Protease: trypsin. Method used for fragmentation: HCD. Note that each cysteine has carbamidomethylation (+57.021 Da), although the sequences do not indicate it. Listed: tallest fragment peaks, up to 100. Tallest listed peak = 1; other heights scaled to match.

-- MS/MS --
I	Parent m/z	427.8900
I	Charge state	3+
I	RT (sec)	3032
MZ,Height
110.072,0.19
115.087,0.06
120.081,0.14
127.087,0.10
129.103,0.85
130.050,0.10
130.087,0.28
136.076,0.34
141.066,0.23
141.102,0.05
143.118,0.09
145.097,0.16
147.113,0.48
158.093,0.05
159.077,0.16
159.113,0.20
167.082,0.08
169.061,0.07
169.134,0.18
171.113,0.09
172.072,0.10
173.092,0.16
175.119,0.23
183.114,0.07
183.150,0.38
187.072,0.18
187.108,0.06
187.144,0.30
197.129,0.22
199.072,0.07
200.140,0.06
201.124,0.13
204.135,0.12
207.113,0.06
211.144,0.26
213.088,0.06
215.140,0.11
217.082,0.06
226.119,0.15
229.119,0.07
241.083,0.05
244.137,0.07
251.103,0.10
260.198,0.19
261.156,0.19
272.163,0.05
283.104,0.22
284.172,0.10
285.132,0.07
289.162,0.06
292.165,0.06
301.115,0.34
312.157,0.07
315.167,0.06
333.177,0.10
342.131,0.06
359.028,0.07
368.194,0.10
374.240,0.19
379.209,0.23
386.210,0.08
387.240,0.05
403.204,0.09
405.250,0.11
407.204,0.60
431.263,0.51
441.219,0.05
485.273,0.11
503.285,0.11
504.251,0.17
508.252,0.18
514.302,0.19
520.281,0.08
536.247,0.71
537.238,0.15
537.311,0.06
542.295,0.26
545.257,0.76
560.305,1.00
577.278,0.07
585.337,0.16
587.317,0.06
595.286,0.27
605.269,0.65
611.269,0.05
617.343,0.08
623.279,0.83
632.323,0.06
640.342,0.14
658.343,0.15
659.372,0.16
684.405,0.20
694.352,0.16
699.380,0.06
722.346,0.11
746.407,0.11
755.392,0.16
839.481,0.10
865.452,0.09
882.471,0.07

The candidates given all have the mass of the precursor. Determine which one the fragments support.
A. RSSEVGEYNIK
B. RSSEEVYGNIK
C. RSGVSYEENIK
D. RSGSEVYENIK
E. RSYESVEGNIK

Candidate E.

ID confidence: 90%
Identified fragments:
147.113	y1 +K
260.198	y2 +I
374.240	y3 +N
431.263	y4 +G
560.305	y5 +E
659.372	y6 +V
746.407	y7 +S
244.137	b2 +RS
407.204	b3 +Y
536.247	b4 +E
623.279	b5 +S
722.346	b6 +V
129.103	y1-H2O
130.087	y1-NH3
542.295	y5-H2O
605.269	b5-H2O
379.209	a3
508.252	a4
595.286	a5
694.352	a6
283.104	internal-EGN-H2O
301.115	internal-EGN
136.076	Y immonium